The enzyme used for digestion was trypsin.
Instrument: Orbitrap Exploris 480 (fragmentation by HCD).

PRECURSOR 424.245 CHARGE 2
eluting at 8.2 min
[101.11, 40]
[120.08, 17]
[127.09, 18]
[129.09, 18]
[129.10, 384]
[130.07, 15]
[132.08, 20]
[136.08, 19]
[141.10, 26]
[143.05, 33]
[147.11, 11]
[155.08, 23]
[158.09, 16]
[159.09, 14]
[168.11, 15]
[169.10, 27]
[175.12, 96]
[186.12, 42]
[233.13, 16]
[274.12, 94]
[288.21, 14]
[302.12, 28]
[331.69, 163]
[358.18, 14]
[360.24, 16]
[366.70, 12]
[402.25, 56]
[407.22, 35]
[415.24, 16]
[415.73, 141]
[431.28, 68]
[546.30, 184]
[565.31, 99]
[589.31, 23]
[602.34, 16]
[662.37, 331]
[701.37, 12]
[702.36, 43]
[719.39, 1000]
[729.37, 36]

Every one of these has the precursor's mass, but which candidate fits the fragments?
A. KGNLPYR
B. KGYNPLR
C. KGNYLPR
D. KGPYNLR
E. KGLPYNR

The answer is D. Counting the matched b and y ions gives 5 for A, 6 for B, 5 for C, 8 for D and 5 for E.

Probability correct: 99%
Explained peaks:
m/z 101.11: a1
m/z 127.09: internal GP-CO
m/z 136.08: immonium Y
m/z 155.08: internal GP
m/z 158.09: y1-NH3
m/z 168.11: b2-H2O
m/z 169.10: b2-NH3
m/z 175.12: y1
m/z 186.12: b2
m/z 288.21: y2
m/z 331.69: y5²⁺
m/z 402.25: y3
m/z 415.24: precursor-H2O²⁺
m/z 415.73: precursor-NH3²⁺
m/z 565.31: y4
m/z 662.37: y5
m/z 702.36: y6-NH3
m/z 719.39: y6